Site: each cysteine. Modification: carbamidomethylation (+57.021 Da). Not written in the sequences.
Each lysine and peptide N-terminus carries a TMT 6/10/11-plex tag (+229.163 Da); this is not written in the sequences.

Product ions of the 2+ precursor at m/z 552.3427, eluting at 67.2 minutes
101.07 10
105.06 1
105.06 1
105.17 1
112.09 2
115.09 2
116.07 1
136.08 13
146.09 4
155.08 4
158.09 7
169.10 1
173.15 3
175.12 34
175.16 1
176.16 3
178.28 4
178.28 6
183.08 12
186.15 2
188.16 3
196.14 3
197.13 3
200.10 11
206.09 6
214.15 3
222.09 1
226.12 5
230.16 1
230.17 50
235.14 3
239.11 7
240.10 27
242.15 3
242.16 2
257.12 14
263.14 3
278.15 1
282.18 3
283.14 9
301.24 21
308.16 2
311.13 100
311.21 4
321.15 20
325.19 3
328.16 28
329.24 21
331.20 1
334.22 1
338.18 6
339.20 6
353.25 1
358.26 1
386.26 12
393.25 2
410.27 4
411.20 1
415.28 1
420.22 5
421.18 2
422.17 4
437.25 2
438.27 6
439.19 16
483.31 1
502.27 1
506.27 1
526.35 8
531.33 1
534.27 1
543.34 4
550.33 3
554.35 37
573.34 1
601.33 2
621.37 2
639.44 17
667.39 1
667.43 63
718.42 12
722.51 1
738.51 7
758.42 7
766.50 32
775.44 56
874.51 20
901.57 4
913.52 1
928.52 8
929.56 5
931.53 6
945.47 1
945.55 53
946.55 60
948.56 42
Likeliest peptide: VGPALVYR [0.99]
Monoisotopic mass: 1102.6702 Da
Error: +0.6 ppm
Cleavages seen: 7 of 7
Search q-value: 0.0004
Measured neutral mass: 1102.671 Da
Specificity: one end was not made by the enzyme
Residues whose order the peaks leave open: none
Assignments:
m/z 175.12: y1 +R
m/z 338.18: y2 +Y
m/z 437.25: y3 +V
m/z 550.33: y4 +L
m/z 621.37: y5 +A
m/z 718.42: y6 +P
m/z 775.44: y7 +G
m/z 329.24: b1 +V
m/z 386.26: b2 +G
m/z 483.31: b3 +P
m/z 554.35: b4 +A
m/z 667.43: b5 +L
m/z 766.50: b6 +V
m/z 929.56: b7 +Y
m/z 158.09: y1-NH3
m/z 321.15: y2-NH3
m/z 420.22: y3-NH3
m/z 758.42: y7-NH3
m/z 301.24: a1
m/z 358.26: a2
m/z 526.35: a4
m/z 639.44: a5
m/z 738.51: a6
m/z 901.57: a7
m/z 543.34: precursor-H2O 2+
m/z 226.12: internal-GPA
m/z 282.18: internal-PAL
m/z 339.20: internal-GPAL
m/z 112.09: Imm-R-NH3
m/z 136.08: Imm-Y
m/z 230.17: cleaved tag

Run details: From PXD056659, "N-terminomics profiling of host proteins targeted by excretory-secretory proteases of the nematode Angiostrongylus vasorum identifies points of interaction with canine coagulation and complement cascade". Species listed for the study: Canis lupus familiaris and Angiostrongylus vasorum. The sample: material: plasma (citrate); health: healthy; tmt channels: Angiostrongylus vasorum ESP-treated and PBS control, 5 dogs each; extract: post-polymer N-terminal peptides (TAILS). Proteolytic enzyme: trypsin. These are HCD spectra acquired on Orbitrap Fusion Lumos.